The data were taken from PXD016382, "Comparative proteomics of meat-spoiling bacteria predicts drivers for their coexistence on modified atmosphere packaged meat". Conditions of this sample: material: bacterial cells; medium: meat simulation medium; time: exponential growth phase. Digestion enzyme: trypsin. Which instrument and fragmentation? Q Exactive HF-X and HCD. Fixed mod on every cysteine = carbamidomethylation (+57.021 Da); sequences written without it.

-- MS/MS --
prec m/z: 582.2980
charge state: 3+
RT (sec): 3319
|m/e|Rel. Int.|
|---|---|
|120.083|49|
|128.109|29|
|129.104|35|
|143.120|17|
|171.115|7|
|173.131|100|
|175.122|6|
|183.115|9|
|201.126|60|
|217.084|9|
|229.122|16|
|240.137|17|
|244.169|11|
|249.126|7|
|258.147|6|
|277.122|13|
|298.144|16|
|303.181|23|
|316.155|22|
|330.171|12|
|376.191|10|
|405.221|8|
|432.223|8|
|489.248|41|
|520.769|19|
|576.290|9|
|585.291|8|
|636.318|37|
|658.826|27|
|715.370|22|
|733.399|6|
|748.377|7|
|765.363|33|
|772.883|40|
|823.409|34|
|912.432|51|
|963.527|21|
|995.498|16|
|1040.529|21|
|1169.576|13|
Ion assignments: imm(F) (120.083), a(2) (173.131), y(1) (175.122), b(2)-H2O (183.115), b(2) (201.126), TD internal (217.084), DL internal (229.122), EK-H2O internal (240.137), FE-CO internal (249.126), EK internal (258.147), FE internal (277.122), b(3)-H2O (298.144), y(3) (303.181), b(3) (316.155), TDL internal (330.171), DLF internal (376.191), FEK internal (405.221), y(4) (432.223), y(5) (489.248), y(9) 2+ (520.769), parent-H2O 3+ (576.290), y(10) 2+ (585.291), y(6) (636.318), y(11) 2+ (658.826), y(12) 2+ (715.370), y(7) (765.363), y(13) 2+ (772.883), y(14) 2+ (823.409), y(8) (912.432), y(9) (1040.529), y(10) (1169.576)
Top candidate: VTDLFEKFEFGEAGR (99%)
Formula: C80H117N19O25 | Bonds covered: 13 of 14 | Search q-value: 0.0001 | Protein match: Valine--tRNA ligase (valS, A0AAW9KDL0) | Residues: 621-635 | Stretches of unproven order: A13-G14